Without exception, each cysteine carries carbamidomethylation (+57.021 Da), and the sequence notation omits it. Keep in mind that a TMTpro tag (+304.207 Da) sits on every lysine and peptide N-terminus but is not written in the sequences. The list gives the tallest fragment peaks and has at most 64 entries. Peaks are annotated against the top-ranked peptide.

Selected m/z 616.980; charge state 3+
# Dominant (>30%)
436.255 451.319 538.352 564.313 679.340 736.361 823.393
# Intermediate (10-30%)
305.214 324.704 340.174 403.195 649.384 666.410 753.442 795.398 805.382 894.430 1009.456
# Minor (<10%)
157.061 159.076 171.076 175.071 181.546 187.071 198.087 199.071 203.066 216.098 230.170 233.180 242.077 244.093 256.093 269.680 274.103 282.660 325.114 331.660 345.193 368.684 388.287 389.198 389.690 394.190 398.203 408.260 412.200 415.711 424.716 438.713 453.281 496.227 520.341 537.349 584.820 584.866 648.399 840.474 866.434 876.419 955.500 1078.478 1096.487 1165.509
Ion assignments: 157.061 = internal-SS-H2O | 159.076 = internal-SA | 175.071 = internal-SS | 187.071 = internal-AD | 198.087 = internal-SQ-H2O | 203.066 = internal-DS | 216.098 = internal-SQ | 244.093 = internal-QD | 256.093 = internal-SAD-H2O | 269.680 = y2++ | 274.103 = internal-SAD | 305.214 = whole tag | 324.704 = y3-H2O++ | 408.260 = a1 | 436.255 = b1 | 451.319 = y1 | 520.341 = y2-H2O | 538.352 = y2 | 564.313 = b2 | 648.399 = y3-H2O | 649.384 = y3-NH3 | 666.410 = y3 | 679.340 = b3 | 736.361 = b4 | 753.442 = y4 | 795.398 = a5 | 805.382 = b5-H2O | 823.393 = b5 | 840.474 = y5 | 866.434 = a6 | 876.419 = b6-H2O | 894.430 = b6 | 955.500 = y6 | 1009.456 = b7 | 1078.478 = b8-H2O | 1096.487 = b8 | 1165.509 = b9-H2O
Top candidate: MQDGSADSSQSK [near certain]
Modified residues: only the fixed ones; Chemical formula: C62[13C]14H127N17[15N]4O29S; Precursor neutral mass: 1847.918 Da; Stretches of unproven order: none

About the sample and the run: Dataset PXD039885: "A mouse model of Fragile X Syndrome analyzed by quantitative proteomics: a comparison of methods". The sample material stems from Mus musculus. Sample conditions: material: cerebellum; tmt mix: wild type and Fmr1 knockout. The protein sample was treated with trypsin for digestion. Fragmentation was carried out by HCD, with Orbitrap Eclipse as the instrument.